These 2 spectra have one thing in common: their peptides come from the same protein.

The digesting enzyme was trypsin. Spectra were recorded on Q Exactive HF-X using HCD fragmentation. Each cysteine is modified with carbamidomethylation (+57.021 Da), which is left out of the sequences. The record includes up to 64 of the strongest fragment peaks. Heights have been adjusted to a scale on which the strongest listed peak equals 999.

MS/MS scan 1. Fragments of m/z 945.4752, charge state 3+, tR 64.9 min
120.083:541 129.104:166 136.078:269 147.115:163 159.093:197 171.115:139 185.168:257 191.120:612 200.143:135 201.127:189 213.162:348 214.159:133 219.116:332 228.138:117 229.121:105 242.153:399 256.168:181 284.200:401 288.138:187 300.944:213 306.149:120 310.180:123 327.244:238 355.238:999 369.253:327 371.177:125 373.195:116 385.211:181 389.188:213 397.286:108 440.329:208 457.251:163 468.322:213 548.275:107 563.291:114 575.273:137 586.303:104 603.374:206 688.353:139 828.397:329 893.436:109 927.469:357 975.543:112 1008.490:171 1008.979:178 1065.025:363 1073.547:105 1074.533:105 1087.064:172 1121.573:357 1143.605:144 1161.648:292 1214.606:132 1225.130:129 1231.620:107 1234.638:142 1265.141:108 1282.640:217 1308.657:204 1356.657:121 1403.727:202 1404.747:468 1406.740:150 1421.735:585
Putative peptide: AFSTWIIETWDKDSNLVNQEFYK, high
Peaks accounted for:
120.083,immonium F
129.104,y1-18
136.078,immonium Y
147.115,y1
159.093,immonium W
191.120,a2
219.116,b2
288.138,b3-18
306.149,b3
310.180,y2
389.188,b4-18
457.251,y3
575.273,b5-18
586.303,y4
688.353,b6-18
828.397,y6
893.436,y14^2
927.469,y7
1008.490,y16^2
1065.025,y17^2
1121.573,y18^2
1214.606,y19^2
1265.141,y20^2
1308.657,y21^2
1356.657,y11

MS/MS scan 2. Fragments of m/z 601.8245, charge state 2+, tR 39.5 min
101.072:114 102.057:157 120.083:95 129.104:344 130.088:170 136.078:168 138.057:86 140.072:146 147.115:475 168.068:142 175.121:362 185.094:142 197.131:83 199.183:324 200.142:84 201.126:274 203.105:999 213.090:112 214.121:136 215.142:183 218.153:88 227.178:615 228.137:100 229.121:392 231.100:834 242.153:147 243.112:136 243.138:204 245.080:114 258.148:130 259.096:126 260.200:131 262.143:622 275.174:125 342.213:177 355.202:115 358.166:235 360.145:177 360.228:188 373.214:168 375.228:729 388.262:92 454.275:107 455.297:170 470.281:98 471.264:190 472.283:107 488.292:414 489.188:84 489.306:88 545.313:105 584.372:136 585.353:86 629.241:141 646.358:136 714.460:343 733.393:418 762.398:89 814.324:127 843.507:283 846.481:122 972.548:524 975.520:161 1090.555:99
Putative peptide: TEEELIQNVK, high
Peaks accounted for:
101.072,immonium Q
102.057,immonium E
129.104,y1-18
130.088,y1-17
147.115,y1
203.105,a2
213.090,b2-18
231.100,b2
360.145,b3
360.228,y3
470.281,y4-18
471.264,y4-17
488.292,y4
489.188,b4
714.460,y6
843.507,y7
972.548,y8

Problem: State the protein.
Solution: AIPR family protein (MX635_10180, A0AAW8RAR8, Carnobacterium divergens).

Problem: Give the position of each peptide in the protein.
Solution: TEEELIQNVK (166-175), AFSTWIIETWDKDSNLVNQEFYK (460-482).

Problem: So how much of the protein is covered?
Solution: 5% of the sequence (33 out of 690 residues).